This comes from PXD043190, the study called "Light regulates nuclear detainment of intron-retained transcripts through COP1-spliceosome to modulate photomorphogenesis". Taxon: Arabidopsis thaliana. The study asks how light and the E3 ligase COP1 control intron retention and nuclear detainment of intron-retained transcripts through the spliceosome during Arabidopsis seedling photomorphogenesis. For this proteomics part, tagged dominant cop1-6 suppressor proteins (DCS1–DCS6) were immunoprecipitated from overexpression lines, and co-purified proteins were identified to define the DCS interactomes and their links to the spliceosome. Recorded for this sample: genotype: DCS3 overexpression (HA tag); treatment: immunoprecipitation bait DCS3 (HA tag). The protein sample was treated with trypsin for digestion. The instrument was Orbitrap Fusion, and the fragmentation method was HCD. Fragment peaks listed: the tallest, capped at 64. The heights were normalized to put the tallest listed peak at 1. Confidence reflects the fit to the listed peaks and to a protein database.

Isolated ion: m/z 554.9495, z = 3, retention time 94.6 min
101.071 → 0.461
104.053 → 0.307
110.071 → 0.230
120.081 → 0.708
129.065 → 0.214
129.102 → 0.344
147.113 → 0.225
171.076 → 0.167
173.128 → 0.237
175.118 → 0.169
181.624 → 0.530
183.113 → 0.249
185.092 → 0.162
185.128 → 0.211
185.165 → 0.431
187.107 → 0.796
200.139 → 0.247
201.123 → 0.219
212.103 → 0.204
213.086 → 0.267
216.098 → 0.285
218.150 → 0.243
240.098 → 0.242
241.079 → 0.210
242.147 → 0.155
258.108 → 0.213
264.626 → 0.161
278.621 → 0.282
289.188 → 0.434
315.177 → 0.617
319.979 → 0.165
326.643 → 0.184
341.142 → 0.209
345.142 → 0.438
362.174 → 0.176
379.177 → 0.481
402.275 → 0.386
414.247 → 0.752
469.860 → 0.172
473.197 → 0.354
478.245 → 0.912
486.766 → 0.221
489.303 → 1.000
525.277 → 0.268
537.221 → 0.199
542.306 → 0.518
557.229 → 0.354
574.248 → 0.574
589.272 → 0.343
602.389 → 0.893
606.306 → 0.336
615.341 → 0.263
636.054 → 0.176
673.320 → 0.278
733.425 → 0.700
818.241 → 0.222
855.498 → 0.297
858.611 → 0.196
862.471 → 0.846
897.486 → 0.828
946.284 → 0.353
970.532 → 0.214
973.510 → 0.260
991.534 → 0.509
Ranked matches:
1. TNEQTVQEMLSLAAK - 99%
Modifications: none
Monoisotopic mass: 1661.8294 Da
Precursor mass error: -1.7 ppm
Bond coverage: 13 of 14
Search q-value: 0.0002
Observed mass: 1661.827 Da
Order not shown by the fragments: T1-N2
Explained peaks: y1 (147.11), y2 (218.15), y3 (289.19), y4 (402.28), y5 (489.30), y6 (602.39), y7 (733.43), y8 (862.47), b2 (216.10), b3 (345.14), b4 (473.20), b5 (574.25), b6 (673.32), y1-H2O (129.10), y2-H2O (200.14), y2-NH3 (201.12), y9-NH3 (973.51), y9-H2O++ (486.77), imm. Q (101.07), imm. M (104.05)